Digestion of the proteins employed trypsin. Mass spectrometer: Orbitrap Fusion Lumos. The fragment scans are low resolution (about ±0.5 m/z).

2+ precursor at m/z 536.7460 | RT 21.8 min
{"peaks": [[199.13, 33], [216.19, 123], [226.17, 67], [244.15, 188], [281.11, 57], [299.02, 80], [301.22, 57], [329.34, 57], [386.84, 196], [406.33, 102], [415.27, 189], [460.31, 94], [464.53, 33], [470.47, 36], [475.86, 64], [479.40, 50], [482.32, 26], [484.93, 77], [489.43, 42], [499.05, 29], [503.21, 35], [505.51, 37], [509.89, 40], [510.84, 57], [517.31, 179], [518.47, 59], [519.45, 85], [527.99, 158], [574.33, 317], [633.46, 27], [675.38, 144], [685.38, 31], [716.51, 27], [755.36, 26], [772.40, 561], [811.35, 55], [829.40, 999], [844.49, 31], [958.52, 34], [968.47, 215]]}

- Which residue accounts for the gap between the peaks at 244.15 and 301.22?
  Observed 57.07, residue mass 57.02, matched to glycine (G).

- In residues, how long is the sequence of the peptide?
  11 residues long.

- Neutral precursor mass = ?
  It is 1071.477 Da, since (m/z − 1.00728) × 2 gives that value.

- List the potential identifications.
  NEGPTGGPGMR
Chance of being right: 0.99
Other candidates: none in contention

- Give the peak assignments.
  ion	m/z
y4	460.31
y5	517.31
y6	574.33
y7	675.38
y8	772.40
y8^2+	386.84
y9	829.40
y9^2+	415.27
y10	958.52
b2	244.15
b3	301.22
y8-NH3	755.36
y9-H2O	811.35
y9-H2O^2+	406.33
b2-H2O	226.17
b5-NH3	482.32
a2	216.19
precursor-H2O^2+	527.99
y5 iso1	518.47

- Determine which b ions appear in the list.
  b2 and b3.

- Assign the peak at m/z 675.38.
  m/z 675.38 corresponds to y7, i.e. the last 7 residues (TGGPGMR), charge 1+.

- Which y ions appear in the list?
  y4, y5, y6, y7, y8, y9 and y10.

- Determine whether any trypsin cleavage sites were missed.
  Missed cleavages: none.